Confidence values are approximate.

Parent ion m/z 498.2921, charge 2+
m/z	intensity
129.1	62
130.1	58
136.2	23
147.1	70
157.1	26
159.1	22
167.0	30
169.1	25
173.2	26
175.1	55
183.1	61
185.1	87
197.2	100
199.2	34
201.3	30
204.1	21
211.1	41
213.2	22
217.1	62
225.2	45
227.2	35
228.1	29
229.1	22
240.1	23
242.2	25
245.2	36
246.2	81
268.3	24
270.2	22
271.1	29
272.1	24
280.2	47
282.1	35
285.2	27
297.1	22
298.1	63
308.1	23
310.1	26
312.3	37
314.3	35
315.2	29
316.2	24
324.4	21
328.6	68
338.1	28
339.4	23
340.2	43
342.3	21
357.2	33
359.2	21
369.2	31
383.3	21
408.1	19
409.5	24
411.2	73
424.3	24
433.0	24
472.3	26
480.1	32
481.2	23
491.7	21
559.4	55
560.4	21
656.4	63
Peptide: [-17.0265]-QLDPSLLVK
Match confidence: secure, 99%
Mods: cyclisation to pyroglutamate on the N-terminus
Elemental formula: C46H78N10O14
Calculated monoisotopic mass: 994.5699 Da
Share of listed intensity explained: 28%
Protein match: Trinucleotide repeat-containing gene 6A protein (Tnrc6a, Q3UHK8)
Protein positions: 1395-1403
Taxon: Mus musculus
Measured neutral mass: 994.570 Da
Ions assigned: y1 (147.1), y2 (246.2), y3 (359.2), y4 (472.3), y5 (559.4), y5^2+ (280.2), y6 (656.4), b2 (225.2), b3 (340.2), y1-18 (129.1), y3-17 (342.3), a2 (197.2), y5 13C (560.4)

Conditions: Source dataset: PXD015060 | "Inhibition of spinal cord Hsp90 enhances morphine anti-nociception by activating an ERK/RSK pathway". Organism(s): Mus musculus. Sample details: material: spinal cord lysate; extract: SDS-PAGE gel slice, in-gel trypsin digest. Data acquired on Orbitrap Fusion Lumos. Low-resolution MS/MS; allow 0.5 m/z on fragment masses.